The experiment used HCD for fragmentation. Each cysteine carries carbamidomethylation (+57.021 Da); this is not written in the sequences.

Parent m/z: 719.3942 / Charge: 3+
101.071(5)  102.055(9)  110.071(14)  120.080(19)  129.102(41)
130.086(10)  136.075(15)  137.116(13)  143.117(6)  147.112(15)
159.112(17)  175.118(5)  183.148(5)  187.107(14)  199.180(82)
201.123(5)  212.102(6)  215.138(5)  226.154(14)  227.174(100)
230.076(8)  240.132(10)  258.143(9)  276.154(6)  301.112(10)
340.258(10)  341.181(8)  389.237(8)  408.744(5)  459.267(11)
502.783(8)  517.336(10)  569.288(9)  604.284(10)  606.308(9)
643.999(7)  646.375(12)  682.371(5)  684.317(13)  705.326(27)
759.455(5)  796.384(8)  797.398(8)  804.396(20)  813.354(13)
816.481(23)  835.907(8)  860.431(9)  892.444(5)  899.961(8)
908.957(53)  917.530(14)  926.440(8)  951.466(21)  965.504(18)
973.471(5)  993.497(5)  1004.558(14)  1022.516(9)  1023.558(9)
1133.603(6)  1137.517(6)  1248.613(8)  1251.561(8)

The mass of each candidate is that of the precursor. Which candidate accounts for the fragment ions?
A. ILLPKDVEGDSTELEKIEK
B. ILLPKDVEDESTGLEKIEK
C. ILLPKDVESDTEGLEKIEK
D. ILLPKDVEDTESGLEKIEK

The answer is B.

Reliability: 99%
What each peak is:
| m/z | ion |
|---|---|
| 147.11 | y1 |
| 276.15 | y2 |
| 389.24 | y3 |
| 517.34 | y4 |
| 646.38 | y5 |
| 759.46 | y6 |
| 816.48 | y7 |
| 408.74 | y7(2+) |
| 917.53 | y8 |
| 459.27 | y8(2+) |
| 1004.56 | y9 |
| 502.78 | y9(2+) |
| 1133.60 | y10 |
| 1248.61 | y11 |
| 796.38 | y14(2+) |
| 860.43 | y15(2+) |
| 908.96 | y16(2+) |
| 606.31 | y16(3+) |
| 965.50 | y17(2+) |
| 644.00 | y17(3+) |
| 227.17 | b2 |
| 340.26 | b3 |
| 1023.56 | b9 |
| 129.10 | y1-H2O |
| 130.09 | y1-NH3 |
| 258.14 | y2-H2O |
| 899.96 | y16-H2O(2+) |
| 199.18 | a2 |
| 226.15 | internal PK |
| 341.18 | internal PKD |
| 569.29 | internal PKDVE |
| 684.32 | internal PKDVED |
| 102.06 | imm E |